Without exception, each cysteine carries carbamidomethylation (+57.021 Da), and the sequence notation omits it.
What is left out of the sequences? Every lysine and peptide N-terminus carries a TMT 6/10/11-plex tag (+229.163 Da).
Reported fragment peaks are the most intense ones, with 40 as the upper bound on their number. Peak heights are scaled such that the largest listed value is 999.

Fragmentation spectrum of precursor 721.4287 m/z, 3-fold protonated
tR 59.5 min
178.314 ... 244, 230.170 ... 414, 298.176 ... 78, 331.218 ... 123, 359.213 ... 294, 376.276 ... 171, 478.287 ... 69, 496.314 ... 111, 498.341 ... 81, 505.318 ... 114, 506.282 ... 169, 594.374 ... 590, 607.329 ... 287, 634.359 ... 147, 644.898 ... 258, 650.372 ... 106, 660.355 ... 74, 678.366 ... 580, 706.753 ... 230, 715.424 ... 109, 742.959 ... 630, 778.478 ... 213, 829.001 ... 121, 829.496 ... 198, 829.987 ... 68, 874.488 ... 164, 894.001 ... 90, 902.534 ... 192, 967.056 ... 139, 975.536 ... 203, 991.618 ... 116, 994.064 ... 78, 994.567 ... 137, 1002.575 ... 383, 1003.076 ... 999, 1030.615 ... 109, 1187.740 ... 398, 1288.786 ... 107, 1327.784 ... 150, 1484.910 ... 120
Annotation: 376.276 -> y1 +K, 505.318 -> y2 +E, 634.359 -> y3 +E, 991.618 -> y4 +K, 496.314 -> y4 2+, 1187.740 -> y6 +PV, 594.374 -> y6 2+, 1288.786 -> y7 +T, 644.898 -> y7 2+, 1484.910 -> y9 +PV, 742.959 -> y9 2+, 778.478 -> y10 2+ +A, 829.001 -> y11 2+ +T, 902.534 -> y12 2+ +F, 359.213 -> b1 +E, 506.282 -> b2 +F, 607.329 -> b3 +T, 678.366 -> b4 +A, 874.488 -> b6 +PV, 975.536 -> b7 +T, 894.001 -> b12 2+, 660.355 -> b4-H2O, 331.218 -> a1, 478.287 -> a2, 650.372 -> a4, 715.424 -> prec-H2O 3+, 298.176 -> int(PVT), 230.170 -> cleaved tag, 829.496 -> y11 2+ iso1
Best hit: EFTAPVTPVKEEK
Est. probability: 99%
Modified residues: only the fixed ones | Chemical formula: C91[13C]12H167N18[15N]3O28 | Precursor error: +1.8 ppm | Share of listed intensity explained: 70% | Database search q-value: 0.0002 | Residues whose order the peaks leave open: P5-V6, P8-V9

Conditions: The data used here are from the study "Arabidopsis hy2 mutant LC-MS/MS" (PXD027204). The sample material stems from Arabidopsis thaliana. Experimental condition: strain: Col-4; material: seedlings; genotype: wild type; medium: half-strength Murashige and Skoog, 1% sucrose, agar; fraction: 5. Digestion enzyme: trypsin. Mass spectrometer Orbitrap Fusion Lumos, fragmentation HCD.